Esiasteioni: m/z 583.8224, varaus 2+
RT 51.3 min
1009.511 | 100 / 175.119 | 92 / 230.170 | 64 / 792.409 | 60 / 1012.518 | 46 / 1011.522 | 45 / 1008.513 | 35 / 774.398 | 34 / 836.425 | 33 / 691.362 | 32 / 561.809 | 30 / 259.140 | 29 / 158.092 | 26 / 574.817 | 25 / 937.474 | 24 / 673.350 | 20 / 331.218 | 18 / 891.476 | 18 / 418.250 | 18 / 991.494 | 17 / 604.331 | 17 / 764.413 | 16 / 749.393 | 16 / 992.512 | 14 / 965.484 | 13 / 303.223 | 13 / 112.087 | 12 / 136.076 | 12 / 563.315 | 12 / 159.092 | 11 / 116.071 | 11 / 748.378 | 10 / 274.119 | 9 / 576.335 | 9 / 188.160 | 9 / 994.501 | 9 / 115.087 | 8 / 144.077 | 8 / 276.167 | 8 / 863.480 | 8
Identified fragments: 175.12 -> y1 +R; 276.17 -> y2 +T; 563.32 -> y5 +STV; 749.39 -> y6 +W; 836.43 -> y7 +S; 331.22 -> b1 +(tmt)-T; 418.25 -> b2 +S; 604.33 -> b3 +W; 691.36 -> b4 +S; 792.41 -> b5 +T; 891.48 -> b6 +V; 158.09 -> y1-NH3; 259.14 -> y2-NH3; 673.35 -> b4-H2O; 774.40 -> b5-H2O; 303.22 -> a1; 576.34 -> a3; 764.41 -> a5; 863.48 -> a6; 574.82 -> prec-H2O²⁺; 274.12 -> internal SW; 112.09 -> Imm-R-NH3; 159.09 -> Imm-W; 230.17 -> tag ion
Peptide: (tmt)-TSWSTVTR
Estimated probability: 0.99
Mods: a TMT 6/10/11-plex tag on the N-terminus; Molecular formula: C48[13C]4H84N13[15N]O16; Share of listed intensity explained: 60%; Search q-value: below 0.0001; From protein: D-glucuronyl C5-epimerase (GLCE, O94923); Taxon: Homo sapiens; Precursor neutral mass: 1165.630 Da

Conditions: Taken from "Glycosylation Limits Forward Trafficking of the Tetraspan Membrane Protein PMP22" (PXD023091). Taxonomy: Homo sapiens. Experimental condition: strain: HEK293; material: cell lysate; treatment: anti-myc co-immunoprecipitation (PMP22 bait); extract: anti-myc immunoprecipitate; method: TMT 6-plex, MudPIT LC-MS/MS. Proteins were subjected to digestion with trypsin. Dissociation method: HCD.